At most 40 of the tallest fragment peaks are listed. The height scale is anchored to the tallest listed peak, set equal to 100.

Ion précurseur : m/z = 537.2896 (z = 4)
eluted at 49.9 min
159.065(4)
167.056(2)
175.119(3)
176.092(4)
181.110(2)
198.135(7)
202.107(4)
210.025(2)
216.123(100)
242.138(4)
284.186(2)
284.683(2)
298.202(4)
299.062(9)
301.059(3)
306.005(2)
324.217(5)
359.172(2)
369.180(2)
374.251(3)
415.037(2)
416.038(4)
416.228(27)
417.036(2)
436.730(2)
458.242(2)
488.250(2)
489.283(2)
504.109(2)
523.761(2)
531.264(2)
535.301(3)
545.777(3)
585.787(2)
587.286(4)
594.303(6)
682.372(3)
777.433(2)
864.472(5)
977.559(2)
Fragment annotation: {"y5": 535.301, "y8 +GGK": 777.433, "y9 +S": 864.472, "y10 +L": 977.559, "y10++": 489.283, "y14++": 682.372, "b3 +LC[Propionamide]A": 359.172, "b4 +V": 458.242, "b5 +E": 587.286}
Plausible peptides:
  LC[Propionamide]AVEPVESAVLSGGKPGPHK	40%
Precursor neutral mass: 2145.129 Da

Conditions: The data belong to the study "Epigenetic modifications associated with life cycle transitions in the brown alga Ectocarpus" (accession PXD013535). The biological material was derived from Ectocarpus siliculosus. Conditions of this sample: strain: Ec32; material: histones from isolated nuclei; extract: acid-extracted histones, SDS-PAGE gel band, protease digest. The proteins underwent trypsin digestion. Measured on Q Exactive HF-X (HCD).